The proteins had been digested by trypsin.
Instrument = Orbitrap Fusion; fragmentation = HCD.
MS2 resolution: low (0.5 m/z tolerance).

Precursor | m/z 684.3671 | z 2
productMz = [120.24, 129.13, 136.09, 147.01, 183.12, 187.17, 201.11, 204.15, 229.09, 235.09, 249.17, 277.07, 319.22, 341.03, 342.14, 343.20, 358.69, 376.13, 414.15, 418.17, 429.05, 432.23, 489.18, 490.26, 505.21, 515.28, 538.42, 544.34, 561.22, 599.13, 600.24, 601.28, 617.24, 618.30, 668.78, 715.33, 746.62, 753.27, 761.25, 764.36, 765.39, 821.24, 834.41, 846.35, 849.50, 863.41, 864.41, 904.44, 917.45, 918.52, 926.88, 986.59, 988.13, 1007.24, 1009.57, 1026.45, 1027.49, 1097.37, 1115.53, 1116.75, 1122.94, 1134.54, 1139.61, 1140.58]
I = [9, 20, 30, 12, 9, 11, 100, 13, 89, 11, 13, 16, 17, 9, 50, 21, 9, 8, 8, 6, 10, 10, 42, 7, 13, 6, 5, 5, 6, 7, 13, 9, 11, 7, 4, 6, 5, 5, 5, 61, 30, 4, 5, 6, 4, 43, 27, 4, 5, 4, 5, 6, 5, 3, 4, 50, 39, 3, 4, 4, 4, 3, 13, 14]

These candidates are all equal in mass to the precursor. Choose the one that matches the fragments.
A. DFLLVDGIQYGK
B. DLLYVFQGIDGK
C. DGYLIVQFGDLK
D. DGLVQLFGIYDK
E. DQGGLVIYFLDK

Option B.

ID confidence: 99%
Annotation: 201.11 = a2+ | 229.09 = b2+ | 764.36 = y7+ | 1026.45 = y9+ | 342.14 = b3+ | 863.41 = y8+ | 489.18 = y5+ | 1027.49 = y9+ 13C | 765.39 = y7+ 13C | 136.09 = Imm-Y | 864.41 = y8+ 13C | 129.13 = y1-H2O+ | 319.22 = y3+ | 600.24 = y6-NH3+ | 204.15 = y2+ | 1139.61 = y10+ | 505.21 = b4+ | 147.01 = y1+ | 617.24 = y6+ | 432.23 = y4+ | 414.15 = y4-H2O+ | 490.26 = y5+ 13C | 846.35 = y8-NH3+